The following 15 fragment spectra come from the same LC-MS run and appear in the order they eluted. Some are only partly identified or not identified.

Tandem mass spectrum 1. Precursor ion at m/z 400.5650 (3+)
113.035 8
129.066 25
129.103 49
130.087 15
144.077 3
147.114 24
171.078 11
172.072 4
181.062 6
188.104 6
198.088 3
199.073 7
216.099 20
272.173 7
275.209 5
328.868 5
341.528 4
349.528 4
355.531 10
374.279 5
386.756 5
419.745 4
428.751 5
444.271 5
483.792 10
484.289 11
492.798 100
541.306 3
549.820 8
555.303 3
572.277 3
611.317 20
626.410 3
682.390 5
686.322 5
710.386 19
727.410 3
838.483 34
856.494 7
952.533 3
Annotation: 147.114 is y1, 275.209 is y2, 374.279 is y3, 386.756 is y6²⁺, 444.271 is y7²⁺, 492.798 is y8²⁺, 328.868 is y8³⁺, 549.820 is y9²⁺, 216.099 is b2, 129.103 is y1-H2O, 130.087 is y1-NH3, 483.792 is y8-H2O²⁺, 484.289 is y8-NH3²⁺, 541.306 is y9-NH3²⁺, 198.088 is b2-H2O, 199.073 is b2-NH3, 188.104 is a2, 611.317 is internal-PDRLE, 710.386 is internal-PDRLEV
Interpretation: TNPDRLEVKK (prob. 99%)

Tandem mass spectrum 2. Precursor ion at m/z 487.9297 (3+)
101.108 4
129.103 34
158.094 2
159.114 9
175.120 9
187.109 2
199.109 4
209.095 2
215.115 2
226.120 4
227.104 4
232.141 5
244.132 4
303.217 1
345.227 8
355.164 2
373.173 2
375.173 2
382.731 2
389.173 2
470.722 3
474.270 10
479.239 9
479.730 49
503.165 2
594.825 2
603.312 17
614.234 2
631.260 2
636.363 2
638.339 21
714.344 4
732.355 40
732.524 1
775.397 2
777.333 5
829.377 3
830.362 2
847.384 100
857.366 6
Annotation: 175.120 is y1, 303.217 is y2, 594.825 is y10²⁺, 638.339 is y11²⁺, 187.109 is b2, 373.173 is b7²⁺, 158.094 is y1-NH3, 159.114 is a2, 101.108 is imm(K)
Interpretation: SVSGEERLTAEKR (prob. 90%)

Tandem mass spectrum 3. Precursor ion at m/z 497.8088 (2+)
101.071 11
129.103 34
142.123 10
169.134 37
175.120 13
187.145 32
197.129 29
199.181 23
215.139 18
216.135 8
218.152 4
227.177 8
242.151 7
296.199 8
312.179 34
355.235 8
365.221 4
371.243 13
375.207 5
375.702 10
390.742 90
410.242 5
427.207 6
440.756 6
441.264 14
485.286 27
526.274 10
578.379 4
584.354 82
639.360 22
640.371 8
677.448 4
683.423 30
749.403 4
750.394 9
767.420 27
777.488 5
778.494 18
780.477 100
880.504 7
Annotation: 175.120 is y1, 371.243 is y3, 485.286 is y4, 584.354 is y5, 683.423 is y6, 780.477 is y7, 390.742 is y7²⁺, 441.264 is y8²⁺, 215.139 is b2, 197.129 is b2-H2O, 187.145 is a2, 296.199 is internal-PVV, 410.242 is internal-PVVN
Interpretation: ITPVVNPVR (prob. 99%)

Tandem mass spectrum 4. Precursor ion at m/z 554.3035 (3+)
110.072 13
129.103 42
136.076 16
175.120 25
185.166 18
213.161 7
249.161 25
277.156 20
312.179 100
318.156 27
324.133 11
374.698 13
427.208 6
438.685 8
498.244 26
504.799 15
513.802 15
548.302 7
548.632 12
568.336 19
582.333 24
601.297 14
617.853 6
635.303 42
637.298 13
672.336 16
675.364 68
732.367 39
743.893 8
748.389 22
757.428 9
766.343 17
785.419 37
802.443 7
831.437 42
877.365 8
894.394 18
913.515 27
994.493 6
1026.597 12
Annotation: 175.120 is y1, 312.179 is y2, 427.208 is y3, 498.244 is y4, 635.303 is y5, 318.156 is y5²⁺, 748.389 is y6, 374.698 is y6²⁺, 601.297 is b5, 672.336 is b6, 785.419 is b7, 913.515 is b8, 1026.597 is b9, 513.802 is b9²⁺, 582.333 is b10²⁺, 617.853 is b11²⁺, 675.364 is b12²⁺, 743.893 is b13²⁺, 504.799 is b9-H2O²⁺, 757.428 is a7, 548.302 is precursor-H2O³⁺, 548.632 is precursor-NH3³⁺, 324.133 is internal-HAD, 110.072 is imm(H)
Interpretation: SLREDALKLHADHR (prob. 99%)

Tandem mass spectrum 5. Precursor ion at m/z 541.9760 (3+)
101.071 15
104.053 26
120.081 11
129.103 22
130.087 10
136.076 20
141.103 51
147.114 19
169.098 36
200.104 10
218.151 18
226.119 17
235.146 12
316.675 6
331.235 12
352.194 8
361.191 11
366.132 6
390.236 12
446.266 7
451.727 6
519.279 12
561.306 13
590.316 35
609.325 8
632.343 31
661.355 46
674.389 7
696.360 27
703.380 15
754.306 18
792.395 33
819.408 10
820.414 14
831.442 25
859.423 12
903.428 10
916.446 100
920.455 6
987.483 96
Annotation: 147.114 is y1, 674.389 is y5, 661.355 is b11²⁺, 129.103 is y1-H2O, 130.087 is y1-NH3, 104.053 is imm(M)
Interpretation: LHNKVNLMEELRK (prob. 90%)

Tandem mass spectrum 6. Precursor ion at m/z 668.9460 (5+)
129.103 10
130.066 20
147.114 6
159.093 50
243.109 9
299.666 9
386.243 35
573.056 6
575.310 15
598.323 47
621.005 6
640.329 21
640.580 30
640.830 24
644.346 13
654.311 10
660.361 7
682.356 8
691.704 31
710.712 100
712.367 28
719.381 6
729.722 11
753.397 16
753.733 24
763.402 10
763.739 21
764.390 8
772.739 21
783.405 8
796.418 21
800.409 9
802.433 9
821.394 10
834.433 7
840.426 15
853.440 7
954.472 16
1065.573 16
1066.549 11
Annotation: 147.114 is y1, 386.243 is y4, 598.323 is y6, 299.666 is y6²⁺, 712.367 is y7, 783.405 is y8, 840.426 is y9, 954.472 is y10, 575.310 is b10²⁺, 644.346 is b18³⁺, 691.704 is b20³⁺, 1065.573 is b21²⁺, 710.712 is b21³⁺, 772.739 is b22³⁺, 796.418 is b23³⁺, 834.433 is b24³⁺, 853.440 is b25³⁺, 129.103 is y1-H2O, 243.109 is internal-ANG, 159.093 is imm(W)
Interpretation: EVRPDRLAPDGRTEPVAAAAGWANGANPDPAAK (prob. 90%)

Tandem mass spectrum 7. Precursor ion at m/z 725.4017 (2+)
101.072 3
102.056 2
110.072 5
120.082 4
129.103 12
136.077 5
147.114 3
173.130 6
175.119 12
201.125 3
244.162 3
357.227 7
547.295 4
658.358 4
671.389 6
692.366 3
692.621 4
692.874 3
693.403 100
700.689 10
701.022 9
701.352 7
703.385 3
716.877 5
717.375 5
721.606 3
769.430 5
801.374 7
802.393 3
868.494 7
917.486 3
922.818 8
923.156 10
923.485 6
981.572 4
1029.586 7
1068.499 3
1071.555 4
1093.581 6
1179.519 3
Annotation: 175.119 is y1, 1093.581 is y9, 547.295 is y9²⁺, 201.125 is b2, 357.227 is b3, 1029.586 is y9-CH4SO, 173.130 is a2, 693.403 is precursor-CH4SO²⁺, 102.056 is imm(E), 136.077 is imm(Y)
Interpretation: TVRPYGLM[+15.9949]ELVR (prob. 90%)

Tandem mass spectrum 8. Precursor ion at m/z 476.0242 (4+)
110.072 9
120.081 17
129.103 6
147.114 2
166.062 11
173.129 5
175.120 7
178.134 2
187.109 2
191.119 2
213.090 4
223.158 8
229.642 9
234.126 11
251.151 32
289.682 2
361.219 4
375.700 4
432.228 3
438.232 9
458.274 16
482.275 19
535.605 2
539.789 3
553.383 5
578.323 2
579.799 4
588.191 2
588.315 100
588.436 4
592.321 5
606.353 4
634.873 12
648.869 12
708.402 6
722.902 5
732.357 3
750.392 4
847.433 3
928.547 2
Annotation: 175.120 is y1, 361.219 is y3, 458.274 is y4, 229.642 is y4²⁺, 592.321 is b10²⁺, 648.869 is b11²⁺, 588.315 is y5-NH3, 187.109 is internal-SV, 120.081 is imm(F)
Interpretation: VRDIVVERESLFPSVR (prob. 90%)

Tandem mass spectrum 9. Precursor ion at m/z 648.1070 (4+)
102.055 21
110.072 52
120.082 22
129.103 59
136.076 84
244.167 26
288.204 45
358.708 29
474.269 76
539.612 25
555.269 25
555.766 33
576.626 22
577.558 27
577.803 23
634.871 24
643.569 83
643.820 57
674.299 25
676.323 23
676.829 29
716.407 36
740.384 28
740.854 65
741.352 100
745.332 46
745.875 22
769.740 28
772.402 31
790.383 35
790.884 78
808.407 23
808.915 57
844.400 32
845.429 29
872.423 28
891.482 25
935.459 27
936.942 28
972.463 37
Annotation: 244.167 is y2, 772.402 is b7, 935.459 is b8, 129.103 is y1-H2O, 110.072 is imm(H), 120.082 is imm(F), 136.076 is imm(Y)
Interpretation: SVSRLDNYLTSNGSLLNVKFHPK (prob. 60%)
Likely also present: RAGEMEAVQHLEEVYENKGEIR [z=4] - 288.204 is y2, 474.269 is y4, 716.407 is y6, 745.332 is b7, 844.400 is b8, 972.463 is b9

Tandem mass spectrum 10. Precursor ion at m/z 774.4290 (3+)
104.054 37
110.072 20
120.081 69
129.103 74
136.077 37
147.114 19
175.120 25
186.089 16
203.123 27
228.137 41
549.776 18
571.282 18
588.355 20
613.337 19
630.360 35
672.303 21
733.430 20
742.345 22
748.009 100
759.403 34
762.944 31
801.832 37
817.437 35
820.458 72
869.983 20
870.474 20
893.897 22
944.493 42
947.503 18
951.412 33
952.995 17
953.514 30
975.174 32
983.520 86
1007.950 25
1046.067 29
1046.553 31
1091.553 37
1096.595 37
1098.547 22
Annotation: 175.120 is y1, 733.430 is y7, 820.458 is y8, 983.520 is y9, 1096.595 is y10, 588.355 is b5, 613.337 is b11²⁺, 120.081 is imm(F), 136.077 is imm(Y)
Interpretation: FVKVNPQVQNALYSSTASLVR (prob. 90%)

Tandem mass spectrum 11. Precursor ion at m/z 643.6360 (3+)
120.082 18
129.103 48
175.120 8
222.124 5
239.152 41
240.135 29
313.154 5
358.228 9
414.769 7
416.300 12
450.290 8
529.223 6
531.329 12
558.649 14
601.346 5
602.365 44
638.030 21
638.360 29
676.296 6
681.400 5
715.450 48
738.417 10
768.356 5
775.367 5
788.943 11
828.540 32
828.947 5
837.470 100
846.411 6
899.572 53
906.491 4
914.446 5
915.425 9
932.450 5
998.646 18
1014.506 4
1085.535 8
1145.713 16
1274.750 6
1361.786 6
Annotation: 175.120 is y1, 906.491 is y7, 120.082 is imm(F)
Interpretation: ENM[+15.9949]DFEQINDFLNKR (prob. 60%)
Likely also present: QKPTNSEFVALLADKLR [z=3] - 416.300 is y3, 531.329 is y4, 602.365 is y5, 715.450 is y6, 899.572 is y8, 932.450 is b8, 1274.750 is y11, 1361.786 is y12

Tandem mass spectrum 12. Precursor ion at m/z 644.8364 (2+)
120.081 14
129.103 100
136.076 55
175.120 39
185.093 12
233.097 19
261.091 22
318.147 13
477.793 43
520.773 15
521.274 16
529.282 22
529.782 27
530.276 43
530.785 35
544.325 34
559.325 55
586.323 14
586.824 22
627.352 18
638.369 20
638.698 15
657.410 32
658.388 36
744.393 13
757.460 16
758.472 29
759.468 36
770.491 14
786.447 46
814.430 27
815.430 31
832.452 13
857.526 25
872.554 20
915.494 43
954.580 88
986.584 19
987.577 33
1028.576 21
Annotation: 175.120 is y1, 559.325 is y5, 658.388 is y6, 786.447 is y7, 915.494 is y8, 1028.576 is y9, 261.091 is b2, 233.097 is a2
Interpretation: EMIEQVLEAAR (prob. 99%)
Likely also present: ATYPSLLGLAGAR [z=2] - 544.325 is y6, 657.410 is y7, 770.491 is y8, 857.526 is y9, 954.580 is y10

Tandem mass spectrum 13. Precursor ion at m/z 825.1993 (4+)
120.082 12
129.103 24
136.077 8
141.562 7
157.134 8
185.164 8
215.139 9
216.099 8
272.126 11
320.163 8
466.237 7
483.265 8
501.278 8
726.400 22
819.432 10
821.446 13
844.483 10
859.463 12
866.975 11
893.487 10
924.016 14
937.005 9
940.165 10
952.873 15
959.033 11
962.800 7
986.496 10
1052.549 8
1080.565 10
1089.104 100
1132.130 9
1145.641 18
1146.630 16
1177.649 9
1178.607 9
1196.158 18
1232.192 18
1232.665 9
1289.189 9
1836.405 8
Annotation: 844.483 is y7, 1177.649 is y10, 866.975 is y15²⁺, 959.033 is y17²⁺, 1089.104 is y19²⁺, 726.400 is y19³⁺, 1145.641 is y20²⁺, 1196.158 is y21²⁺, 821.446 is y22³⁺, 859.463 is y23³⁺, 272.126 is b3-H2O, 1052.549 is b20-NH3²⁺, 1080.565 is b21-H2O²⁺, 215.139 is internal-LT, 216.099 is internal-TN, 320.163 is internal-TFA, 120.082 is imm(F), 136.077 is imm(Y)
Interpretation: TSTFALTNATLPYALELANKGYLKAVQENR (prob. 90%)

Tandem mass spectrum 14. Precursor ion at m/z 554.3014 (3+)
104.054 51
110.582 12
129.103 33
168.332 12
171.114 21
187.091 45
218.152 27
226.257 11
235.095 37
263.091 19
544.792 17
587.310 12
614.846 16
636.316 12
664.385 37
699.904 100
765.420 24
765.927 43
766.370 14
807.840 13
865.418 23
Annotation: 218.152 is y2, 614.846 is y11²⁺, 664.385 is y12²⁺, 699.904 is y13²⁺, 765.420 is y14²⁺, 263.091 is b2, 129.103 is y1-H2O, 235.095 is a2, 171.114 is internal-AV, 104.054 is imm(M), 765.927 is y14²⁺ M+1
Interpretation: MMAVEELLRLAGEAK (prob. 90%)

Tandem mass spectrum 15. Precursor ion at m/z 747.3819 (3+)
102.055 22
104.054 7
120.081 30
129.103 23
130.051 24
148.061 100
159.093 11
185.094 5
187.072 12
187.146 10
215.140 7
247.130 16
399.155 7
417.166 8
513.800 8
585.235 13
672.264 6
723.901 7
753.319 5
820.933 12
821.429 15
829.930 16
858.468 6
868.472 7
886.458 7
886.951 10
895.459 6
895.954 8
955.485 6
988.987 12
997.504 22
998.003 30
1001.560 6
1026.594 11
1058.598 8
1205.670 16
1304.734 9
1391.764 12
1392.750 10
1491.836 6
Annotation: 148.061 is y1, 247.130 is y2, 417.166 is b4, 829.930 is b14²⁺, 895.459 is b15²⁺, 997.504 is b17²⁺, 130.051 is y1-H2O, 399.155 is b4-H2O, 585.235 is b5-H2O, 672.264 is b6-H2O, 820.933 is b14-H2O²⁺, 821.429 is b14-NH3²⁺, 886.458 is b15-H2O²⁺, 886.951 is b15-NH3²⁺, 988.987 is b17-NH3²⁺, 102.055 is a1, 187.072 is internal-GE, 104.054 is imm(M), 120.081 is imm(F), 159.093 is imm(W), 895.954 is b15²⁺ M+1, 998.003 is b17²⁺ M+1
Interpretation: ETGEWSVFKRPIIDMFGVE (prob. 90%)

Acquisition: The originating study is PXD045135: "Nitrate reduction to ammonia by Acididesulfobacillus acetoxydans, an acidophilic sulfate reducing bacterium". Organism of origin: Acididesulfobacillus acetoxydans. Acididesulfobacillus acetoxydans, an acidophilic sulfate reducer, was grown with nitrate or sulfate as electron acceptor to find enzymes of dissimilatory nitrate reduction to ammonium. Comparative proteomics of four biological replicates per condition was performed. The protein sample was treated with trypsin for digestion. Data were collected with HCD fragmentation on Orbitrap Exploris 480.